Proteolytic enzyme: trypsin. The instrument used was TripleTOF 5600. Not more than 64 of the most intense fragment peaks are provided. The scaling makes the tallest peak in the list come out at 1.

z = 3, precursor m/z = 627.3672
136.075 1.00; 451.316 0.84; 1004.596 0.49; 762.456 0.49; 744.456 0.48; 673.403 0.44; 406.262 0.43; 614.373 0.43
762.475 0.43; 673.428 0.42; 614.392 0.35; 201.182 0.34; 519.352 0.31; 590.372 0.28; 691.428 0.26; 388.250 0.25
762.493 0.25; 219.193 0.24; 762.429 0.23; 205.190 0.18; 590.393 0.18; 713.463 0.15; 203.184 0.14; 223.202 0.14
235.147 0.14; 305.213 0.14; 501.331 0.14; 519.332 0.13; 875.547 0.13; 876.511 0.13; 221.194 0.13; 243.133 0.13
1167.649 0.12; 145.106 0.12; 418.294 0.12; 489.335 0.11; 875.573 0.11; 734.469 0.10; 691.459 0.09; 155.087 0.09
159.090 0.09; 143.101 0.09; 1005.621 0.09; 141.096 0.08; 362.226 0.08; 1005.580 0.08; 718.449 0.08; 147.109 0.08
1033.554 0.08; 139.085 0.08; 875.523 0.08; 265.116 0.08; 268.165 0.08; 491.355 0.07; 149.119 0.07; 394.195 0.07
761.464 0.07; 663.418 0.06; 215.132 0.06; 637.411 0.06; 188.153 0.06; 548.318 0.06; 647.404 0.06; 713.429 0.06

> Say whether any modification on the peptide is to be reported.
Yes, specifically an iTRAQ 8-plex tag on the N-terminus and an iTRAQ 8-plex tag on K11.

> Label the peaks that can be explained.
y1 = 451.316 | y2 = 614.373 | y3 = 713.463 | y4 = 876.511 | b1 = 406.262 | b2 = 519.352 | b3 = 590.372 | b4 = 691.428 | b5 = 762.475 | b6 = 875.547 | b7 = 1004.596 | b8 = 1167.649 | b2-H2O = 501.331 | b4-H2O = 673.428 | b5-H2O = 744.456 | a2 = 491.355 | a5 = 734.469 | internal LE = 243.133 | Y immonium = 136.075 | tag ion = 305.213

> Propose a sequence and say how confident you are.
[iTRAQ8plex]-TIATALEYVYK[iTRAQ8plex], 99%

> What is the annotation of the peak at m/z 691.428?
Peak at m/z 691.428, assigned b4: the first 4 residues (TIAT), charge 1+.